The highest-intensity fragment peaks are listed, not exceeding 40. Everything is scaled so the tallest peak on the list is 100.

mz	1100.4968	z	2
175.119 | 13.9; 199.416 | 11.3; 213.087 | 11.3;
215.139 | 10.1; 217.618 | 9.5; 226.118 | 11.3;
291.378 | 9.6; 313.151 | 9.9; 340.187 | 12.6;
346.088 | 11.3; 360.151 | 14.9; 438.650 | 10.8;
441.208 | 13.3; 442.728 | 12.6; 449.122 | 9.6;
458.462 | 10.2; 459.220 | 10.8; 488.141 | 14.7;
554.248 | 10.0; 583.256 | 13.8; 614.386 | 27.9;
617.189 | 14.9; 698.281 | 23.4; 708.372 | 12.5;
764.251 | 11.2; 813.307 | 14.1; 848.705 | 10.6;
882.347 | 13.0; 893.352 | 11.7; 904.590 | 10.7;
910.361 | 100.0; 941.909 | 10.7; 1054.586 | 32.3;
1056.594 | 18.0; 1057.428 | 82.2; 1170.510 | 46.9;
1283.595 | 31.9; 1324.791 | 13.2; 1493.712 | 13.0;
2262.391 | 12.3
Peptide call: TSGNVDDDLIIFPDDC(+57.02)EFK (0.99)
Modified residues: carbamidomethylation on C16
Molecular formula: C95H142N22O36S
Mass error: +5.1 ppm
Explained intensity: 56%
Cleavages seen: 9 of 18
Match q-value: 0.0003
Precursor neutral mass: 2198.979 Da
Stretches of unproven order: T1-N4, D6-L9, C16-K19
Peak labels: 910.36 [y7]; 1057.43 [y8]; 1170.51 [y9]; 1283.60 [y10]; 698.28 [y5]; 360.15 [b4]; 617.19 [int PDDC(+57.02)E]; 488.14 [int PDDC(+57.02)]; 813.31 [y6]; 583.26 [y4]; 441.21 [b5-H2O]; 346.09 [int DDD]; 213.09 [int PD]; 764.25 [int PDDC(+57.02)EF]; 459.22 [b5]

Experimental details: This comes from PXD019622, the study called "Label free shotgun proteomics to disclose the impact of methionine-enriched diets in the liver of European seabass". The material is from Dicentrarchus labrax. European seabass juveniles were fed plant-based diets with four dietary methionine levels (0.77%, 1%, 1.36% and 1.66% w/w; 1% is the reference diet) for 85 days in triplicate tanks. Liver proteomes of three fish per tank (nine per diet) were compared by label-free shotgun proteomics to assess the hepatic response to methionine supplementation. Proteins were subjected to digestion with trypsin. The measurements were made on Q Exactive.